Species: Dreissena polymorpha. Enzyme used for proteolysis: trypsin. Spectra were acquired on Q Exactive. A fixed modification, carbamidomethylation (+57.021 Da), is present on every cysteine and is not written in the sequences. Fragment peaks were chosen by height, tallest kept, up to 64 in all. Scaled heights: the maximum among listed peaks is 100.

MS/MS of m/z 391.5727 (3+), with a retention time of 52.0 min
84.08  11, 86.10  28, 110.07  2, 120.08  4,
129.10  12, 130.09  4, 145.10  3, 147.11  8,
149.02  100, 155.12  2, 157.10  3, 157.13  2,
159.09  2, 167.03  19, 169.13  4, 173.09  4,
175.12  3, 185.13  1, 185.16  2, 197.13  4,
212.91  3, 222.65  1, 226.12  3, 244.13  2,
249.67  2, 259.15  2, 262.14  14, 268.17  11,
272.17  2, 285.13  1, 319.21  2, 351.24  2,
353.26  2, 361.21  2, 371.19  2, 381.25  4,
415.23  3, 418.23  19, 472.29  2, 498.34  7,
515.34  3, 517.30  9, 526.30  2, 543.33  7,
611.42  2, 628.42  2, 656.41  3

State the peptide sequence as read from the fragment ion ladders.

With a charge of 3+, the precursor at m/z 391.5727 amounts to 1171.696 Da as a neutral molecule.

y ladder, read from the C-terminal end, beginning with water plus a proton (19.018):
y1 147.11: +128.09 = K
y2 262.14: +115.03 = D
y3 361.21: +99.07 = V
y4 418.23: +57.02 = G
y5 517.30: +99.07 = V
From the final y ion to the whole peptide (MH+): 655.40 = an unassigned stretch

The b-ion series, read from the N-terminus, with a start of 1.007 (one proton):
b(n) 472.29: +471.28 = an unassigned stretch
b(n) 543.33: +71.04 = A
b(n) 656.41: +113.08 = L/I

Putting the steps together: [471.28]ALVGVDK. This is not a full sequence. I and L are not distinguished.

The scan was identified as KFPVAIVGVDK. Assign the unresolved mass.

Gap 471.28 -> KFPV (471.285)
Calculated mass 1171.696 Da; observed 1171.696 Da.

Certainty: 0.99
Ions assigned: 86.10 -> imm(L/I) | 418.23 -> y4 | 262.14 -> y2 | 129.10 -> y1-H2O | 268.17 -> int(PVA) | 84.08 -> imm(K-NH3) | 517.30 -> y5 | 147.11 -> y1 | 543.33 -> b5 | 120.08 -> imm(F) | 130.09 -> y1-NH3 | 381.25 -> int(PVAI) | 415.23 -> int(FPVA) | 656.41 -> b6 | 472.29 -> b4 | 361.21 -> y3 | 244.13 -> y2-H2O | 272.17 -> b5++ | 526.30 -> b5-NH3 | 628.42 -> a6 | 371.19 -> int(VGVD) | 259.15 -> y5++